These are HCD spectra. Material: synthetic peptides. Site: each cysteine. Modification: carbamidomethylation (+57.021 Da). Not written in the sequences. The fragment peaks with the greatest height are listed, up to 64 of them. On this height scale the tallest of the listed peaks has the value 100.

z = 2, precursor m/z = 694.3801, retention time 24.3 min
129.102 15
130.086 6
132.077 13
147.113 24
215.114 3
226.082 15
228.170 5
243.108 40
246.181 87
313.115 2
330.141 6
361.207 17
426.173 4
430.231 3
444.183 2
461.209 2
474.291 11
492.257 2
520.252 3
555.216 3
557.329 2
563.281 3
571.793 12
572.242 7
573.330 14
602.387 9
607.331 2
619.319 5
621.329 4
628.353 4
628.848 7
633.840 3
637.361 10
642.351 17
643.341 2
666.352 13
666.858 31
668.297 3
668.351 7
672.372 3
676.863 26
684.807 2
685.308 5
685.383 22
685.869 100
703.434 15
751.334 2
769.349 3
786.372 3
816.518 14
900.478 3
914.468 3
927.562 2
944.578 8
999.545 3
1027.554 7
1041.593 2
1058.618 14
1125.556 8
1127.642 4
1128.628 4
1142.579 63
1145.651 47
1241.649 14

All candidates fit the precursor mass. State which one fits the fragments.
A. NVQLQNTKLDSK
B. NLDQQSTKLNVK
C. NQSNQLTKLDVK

C, peptide NQSNQLTKLDVK. Totals of matched b and y ions: 4 for A, 7 for B and 23 for C.

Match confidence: confident, 99%
Peaks accounted for: 147.113 (y1), 246.181 (y2), 361.207 (y3), 474.291 (y4), 602.387 (y5), 703.434 (y6), 816.518 (y7), 944.578 (y8), 1058.618 (y9), 1145.651 (y10), 573.330 (y10++), 637.361 (y11++), 243.108 (b2), 330.141 (b3), 444.183 (b4), 572.242 (b5), 786.372 (b7), 914.468 (b8), 1027.554 (b9), 1142.579 (b10), 571.793 (b10++), 1241.649 (b11), 621.329 (b11++), 129.102 (y1-H2O), 130.086 (y1-NH3), 228.170 (y2-H2O), 1041.593 (y9-NH3), 1127.642 (y10-H2O), 1128.628 (y10-NH3), 628.353 (y11-H2O++), 628.848 (y11-NH3++), 226.082 (b2-NH3), 313.115 (b3-NH3), 426.173 (b4-H2O), 555.216 (b5-NH3), 668.297 (b6-NH3), 769.349 (b7-NH3), 1125.556 (b10-NH3), 563.281 (b10-NH3++), 215.114 (a2), 685.869 (precursor-NH3++)